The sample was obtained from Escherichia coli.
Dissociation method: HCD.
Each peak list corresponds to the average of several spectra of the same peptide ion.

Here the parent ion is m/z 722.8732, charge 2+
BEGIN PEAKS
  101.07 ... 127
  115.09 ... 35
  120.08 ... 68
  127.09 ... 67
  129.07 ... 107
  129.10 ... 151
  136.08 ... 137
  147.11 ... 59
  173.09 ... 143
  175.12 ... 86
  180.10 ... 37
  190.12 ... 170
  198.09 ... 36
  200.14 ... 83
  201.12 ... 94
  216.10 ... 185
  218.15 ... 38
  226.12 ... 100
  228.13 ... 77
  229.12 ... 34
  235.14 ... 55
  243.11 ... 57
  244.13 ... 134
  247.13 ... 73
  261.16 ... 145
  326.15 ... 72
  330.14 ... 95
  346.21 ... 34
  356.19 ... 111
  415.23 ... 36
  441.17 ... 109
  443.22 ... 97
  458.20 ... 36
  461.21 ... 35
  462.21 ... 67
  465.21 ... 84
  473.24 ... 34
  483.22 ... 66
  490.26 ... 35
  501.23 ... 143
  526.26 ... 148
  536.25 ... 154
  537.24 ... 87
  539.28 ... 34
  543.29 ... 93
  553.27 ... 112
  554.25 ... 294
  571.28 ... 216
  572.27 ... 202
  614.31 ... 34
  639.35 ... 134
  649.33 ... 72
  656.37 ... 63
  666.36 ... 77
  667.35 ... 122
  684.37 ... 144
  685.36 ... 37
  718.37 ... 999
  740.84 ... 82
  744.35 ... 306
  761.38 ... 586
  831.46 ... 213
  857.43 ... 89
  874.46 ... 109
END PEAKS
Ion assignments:
190.12 → y1+
261.16 → y2+
490.26 → y5+
761.38 → y8+
874.46 → y9+
129.07 → b2+
216.10 → b3+
458.20 → b5+
571.28 → b6+
684.37 → b7+
173.09 → y1-NH3+
244.13 → y2-NH3+
473.24 → y5-NH3+
744.35 → y8-NH3+
857.43 → y9-NH3+
685.36 → y14-H2O++
198.09 → b3-H2O+
326.15 → b4-H2O+
441.17 → b5-NH3+
553.27 → b6-H2O+
554.25 → b6-NH3+
666.36 → b7-H2O+
667.35 → b7-NH3+
101.07 → a2+
543.29 → a6+
656.37 → a7+
200.14 → internal NI-CO
228.13 → internal NI
243.11 → internal QN
330.14 → internal SQN
356.19 → internal QNI
443.22 → internal SQNI
501.23 → internal PSSTGA
Proposed peptide: GASQNIIPSSTGAAK[+43.0058] 0.99
PTMs: carbamylation on K15
Molecular formula: C59H101N19O23
Theoretical neutral mass: 1443.7318 Da
Share of listed intensity explained: 55%